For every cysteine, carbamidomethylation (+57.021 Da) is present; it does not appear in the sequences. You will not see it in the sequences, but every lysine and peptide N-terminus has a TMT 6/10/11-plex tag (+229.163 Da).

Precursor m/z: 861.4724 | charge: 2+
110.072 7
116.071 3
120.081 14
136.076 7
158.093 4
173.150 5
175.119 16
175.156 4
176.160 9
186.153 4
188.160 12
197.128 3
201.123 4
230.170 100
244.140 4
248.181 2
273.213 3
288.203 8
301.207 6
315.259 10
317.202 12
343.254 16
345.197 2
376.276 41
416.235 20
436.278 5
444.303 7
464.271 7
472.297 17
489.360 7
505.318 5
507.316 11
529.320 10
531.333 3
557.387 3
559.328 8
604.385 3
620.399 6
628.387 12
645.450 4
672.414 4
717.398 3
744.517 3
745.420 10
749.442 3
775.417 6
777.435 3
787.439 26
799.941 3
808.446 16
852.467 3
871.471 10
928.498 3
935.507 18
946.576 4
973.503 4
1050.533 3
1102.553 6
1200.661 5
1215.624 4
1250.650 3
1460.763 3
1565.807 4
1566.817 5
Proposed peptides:
* LESLDGEELMK (high, 99%)
Mods: only the fixed ones | Molecular formula: C69[13C]8H130N14[15N]2O25S | Precursor mass error: -1.2 ppm | Explained intensity: 51% | Backbone bonds with an ion: 9 of 10 | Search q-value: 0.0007 | Organism: Mus musculus | Stretches of unproven order: G6-E7
Peak labels:
  230.170 tag ion
  376.276 y1
  787.439 b5
  935.507 y6
  472.297 b2
  343.254 b1
  507.316 y2
  315.259 a1
  559.328 b3
  444.303 a2
  1102.553 b8
  620.399 y3
  973.503 b7
  672.414 b4
  1215.624 b9
  749.442 y4
  531.333 a3
  1250.650 y9
  852.467 precursor-H2O²⁺
  1050.533 y7

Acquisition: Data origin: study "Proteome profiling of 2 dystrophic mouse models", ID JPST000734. The sample was obtained from Mus musculus. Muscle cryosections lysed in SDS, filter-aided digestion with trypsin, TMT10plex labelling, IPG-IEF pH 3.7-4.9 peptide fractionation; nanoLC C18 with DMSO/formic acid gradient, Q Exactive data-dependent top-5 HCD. Recorded for this sample: strain: C57BL/6 background; material: tibialis anterior muscle; health: mixed: healthy and Duchenne muscular dystrophy models; time: 16 weeks of age; multiplexed genotypes: wild type, mdx, mdx52 (3 mice each); fraction: IEF fraction 17. Digestion was done with trypsin. The instrument in this experiment was Q Exactive; ions were fragmented by HCD.